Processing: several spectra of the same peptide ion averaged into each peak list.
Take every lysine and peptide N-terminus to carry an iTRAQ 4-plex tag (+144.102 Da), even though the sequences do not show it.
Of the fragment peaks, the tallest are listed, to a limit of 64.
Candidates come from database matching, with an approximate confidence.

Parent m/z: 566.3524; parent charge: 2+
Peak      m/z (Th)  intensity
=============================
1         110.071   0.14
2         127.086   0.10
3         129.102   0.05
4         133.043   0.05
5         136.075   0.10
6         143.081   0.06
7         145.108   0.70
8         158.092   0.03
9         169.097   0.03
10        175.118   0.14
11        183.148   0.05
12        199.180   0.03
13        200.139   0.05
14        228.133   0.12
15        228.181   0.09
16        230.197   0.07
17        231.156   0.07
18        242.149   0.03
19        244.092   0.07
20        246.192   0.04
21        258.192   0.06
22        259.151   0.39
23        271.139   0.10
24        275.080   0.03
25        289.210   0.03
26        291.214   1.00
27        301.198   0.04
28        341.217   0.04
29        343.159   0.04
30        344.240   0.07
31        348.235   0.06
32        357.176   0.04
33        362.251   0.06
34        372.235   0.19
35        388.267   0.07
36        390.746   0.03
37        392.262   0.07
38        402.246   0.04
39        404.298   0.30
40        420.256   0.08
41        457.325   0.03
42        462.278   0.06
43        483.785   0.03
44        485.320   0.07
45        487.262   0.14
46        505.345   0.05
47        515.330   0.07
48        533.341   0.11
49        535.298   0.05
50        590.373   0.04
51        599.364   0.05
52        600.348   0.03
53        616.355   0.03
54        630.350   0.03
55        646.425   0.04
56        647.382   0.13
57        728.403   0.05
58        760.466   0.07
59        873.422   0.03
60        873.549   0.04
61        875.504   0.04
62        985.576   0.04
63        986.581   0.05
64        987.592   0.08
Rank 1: NLLNEIK
Conf.: confident, 99%
Modified residues: only the fixed ones | Formula: C45[13C]6H90N12[15N]2O14 | Theoretical neutral mass: 1130.6903 Da | Matched intensity: 60% | Bond coverage: 6 of 6 | Order not shown by the fragments: none
Assigned peaks:
mz,ion
145.108,intact tag
200.139,int LN-28
228.133,int LN
231.156,a1
244.092,int NE
259.151,b1
291.214,y1
341.217,int LLN
344.240,a2
357.176,int LNE
372.235,b2
404.298,y2
457.325,a3
485.320,b3
515.330,y3-18
533.341,y3
599.364,b4
630.350,y4-17
647.382,y4
728.403,b5
760.466,y5
873.549,y6

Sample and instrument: In terms of species, the sample is from Plasmodium falciparum. Frag. method: HCD.